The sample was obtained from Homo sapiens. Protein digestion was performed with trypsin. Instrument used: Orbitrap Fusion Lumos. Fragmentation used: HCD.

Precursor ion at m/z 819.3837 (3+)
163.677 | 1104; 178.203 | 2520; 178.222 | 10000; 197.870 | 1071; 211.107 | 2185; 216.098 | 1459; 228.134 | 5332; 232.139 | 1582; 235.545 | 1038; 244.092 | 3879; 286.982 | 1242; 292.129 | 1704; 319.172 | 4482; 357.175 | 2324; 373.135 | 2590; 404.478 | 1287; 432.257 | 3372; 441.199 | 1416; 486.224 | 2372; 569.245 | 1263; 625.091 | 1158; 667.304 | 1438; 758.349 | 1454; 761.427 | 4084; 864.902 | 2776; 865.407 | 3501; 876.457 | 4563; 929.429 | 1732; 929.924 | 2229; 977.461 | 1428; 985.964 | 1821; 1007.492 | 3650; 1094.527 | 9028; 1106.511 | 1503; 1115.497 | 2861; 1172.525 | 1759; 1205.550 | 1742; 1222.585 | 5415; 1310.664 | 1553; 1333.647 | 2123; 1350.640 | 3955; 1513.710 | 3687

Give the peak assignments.
211.107,b2-17
216.098,internal SQ
228.134,b2
232.139,y2
244.092,internal NE
292.129,internal QY
319.172,y3
357.175,b3
373.135,internal NEE
432.257,y4
486.224,b4
667.304,y11-17^2
761.427,y6
864.902,y14^2
865.407,y14^2 iso1
876.457,y7
929.429,y15^2
929.924,y15^2 iso1
977.461,y16-17^2
985.964,y16^2
1007.492,y8
1094.527,y9
1106.511,b9
1205.550,y10-17
1222.585,y10
1350.640,y11
1513.710,y12

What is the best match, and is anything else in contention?
INEELESQYQQSMDSK(+114.04)LSGR
Confidence in the match: confident, 99%

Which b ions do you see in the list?
b2, b3, b4 and b9.

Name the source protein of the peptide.
Small acidic protein (SMAP, O00193), residues 76 to 95.

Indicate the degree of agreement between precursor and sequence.
Taking 819.3835 as the calculated m/z, the error equals +0.3 ppm.